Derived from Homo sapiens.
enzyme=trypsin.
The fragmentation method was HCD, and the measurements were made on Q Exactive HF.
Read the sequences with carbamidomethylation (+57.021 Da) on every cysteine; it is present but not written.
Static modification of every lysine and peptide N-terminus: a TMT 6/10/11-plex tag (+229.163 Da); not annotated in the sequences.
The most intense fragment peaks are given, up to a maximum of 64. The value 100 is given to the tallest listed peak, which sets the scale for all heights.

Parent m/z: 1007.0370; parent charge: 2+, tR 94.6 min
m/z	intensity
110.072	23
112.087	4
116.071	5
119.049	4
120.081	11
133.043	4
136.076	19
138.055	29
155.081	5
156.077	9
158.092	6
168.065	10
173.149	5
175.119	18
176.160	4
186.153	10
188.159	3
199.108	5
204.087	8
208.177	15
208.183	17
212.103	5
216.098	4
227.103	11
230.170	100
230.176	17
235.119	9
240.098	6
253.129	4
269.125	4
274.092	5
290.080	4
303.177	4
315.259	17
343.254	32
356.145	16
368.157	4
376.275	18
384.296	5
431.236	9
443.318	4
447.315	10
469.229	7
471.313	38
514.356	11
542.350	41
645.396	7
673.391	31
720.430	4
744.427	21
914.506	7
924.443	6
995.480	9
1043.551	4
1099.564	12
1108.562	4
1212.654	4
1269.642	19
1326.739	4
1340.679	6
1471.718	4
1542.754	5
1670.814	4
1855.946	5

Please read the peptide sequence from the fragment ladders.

The precursor appears at m/z 1007.0370 with charge 2+; its neutral mass is 2012.059 Da.

Reading from the C-terminal end, the y series starts at water plus a proton (19.018):
y1 175.119: +156.101 = R
y2 303.177: +128.058 = Q
y3 431.236: +128.059 = Q
y ion 914.506: +483.270 = a gap that this step does not resolve
y ion 1043.551: +129.045 = E
y ion 1269.642: +226.091 = a gap, perhaps E + P
y ion 1340.679: +71.037 = A
y ion 1471.718: +131.039 = M
y ion 1542.754: +71.036 = A
y ion 1670.814: +128.060 = Q
Step from the last y ion to MH+: 342.25 = L/I with the terminal +229.16

The b ions, taken from the N-terminus, build up from a proton (1.007):
b1 343.254: +342.247 = L/I with the terminal +229.16
b2 471.313: +128.059 = Q
b3 542.350: +71.037 = A
b4 673.391: +131.041 = M
b5 744.427: +71.036 = A
b ion 1099.564: +355.137 = a gap that this step does not resolve
b ion 1212.654: +113.090 = L/I

The complement of y 431.236 lies 370.18 from b 1212.654: a gap that this step does not resolve

The steps fix LQAMA(226.091 Da)EL(370.18 Da)QQR, where a mass stands for residues that they leave open. Read L as L or I.

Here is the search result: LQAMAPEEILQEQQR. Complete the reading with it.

226.091: PE, 226.095 by calculation
370.18: LQE, 370.185 by calculation
Its calculated mass is 2012.056 Da, and the precursor gives 2012.059.

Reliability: 0.99
Assignments: 112.087: imm(R-NH3) | 158.092: y(1)-NH3 | 175.119: y(1) | 230.170: intact tag | 303.177: y(2) | 315.259: a(1) | 343.254: b(1) | 356.145: internal PEE | 431.236: y(3) | 443.318: a(2) | 469.229: internal PEEI | 471.313: b(2) | 514.356: a(3) | 542.350: b(3) | 645.396: a(4) | 673.391: b(4) | 744.427: b(5) | 914.506: y(7) | 1043.551: y(8) | 1099.564: b(8) | 1212.654: b(9) | 1269.642: y(10) | 1340.679: y(11) | 1471.718: y(12) | 1542.754: y(13) | 1670.814: y(14)